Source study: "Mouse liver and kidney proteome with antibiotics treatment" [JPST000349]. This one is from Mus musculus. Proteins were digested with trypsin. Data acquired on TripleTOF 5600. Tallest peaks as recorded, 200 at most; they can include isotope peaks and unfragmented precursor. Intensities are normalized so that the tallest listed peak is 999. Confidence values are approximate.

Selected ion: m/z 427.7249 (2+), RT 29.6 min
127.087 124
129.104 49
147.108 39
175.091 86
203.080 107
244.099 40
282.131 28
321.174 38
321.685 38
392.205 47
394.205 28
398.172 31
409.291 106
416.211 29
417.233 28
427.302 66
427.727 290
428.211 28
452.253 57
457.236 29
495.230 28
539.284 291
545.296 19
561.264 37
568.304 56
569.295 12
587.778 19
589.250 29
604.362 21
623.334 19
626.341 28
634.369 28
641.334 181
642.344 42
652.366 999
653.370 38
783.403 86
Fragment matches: 452.253 [y4], 539.284 [y5 +S], 652.366 [y6 +L], 783.403 [y7 +M], 392.205 [y7++], 203.080 [b2 +AM], 561.264 [b6], 634.369 [y6-H2O], 175.091 [a2], 427.727 [prec++], 653.370 [y6 isotope]
Peptide call: AMLSTGFK (confident)
Elemental formula: C38H63N9O11S
Mass error: -1.8 ppm
Share of listed intensity explained: 64%
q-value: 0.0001
Observed mass: 853.435 Da
Order not shown by the fragments: T5-G6, F7-K8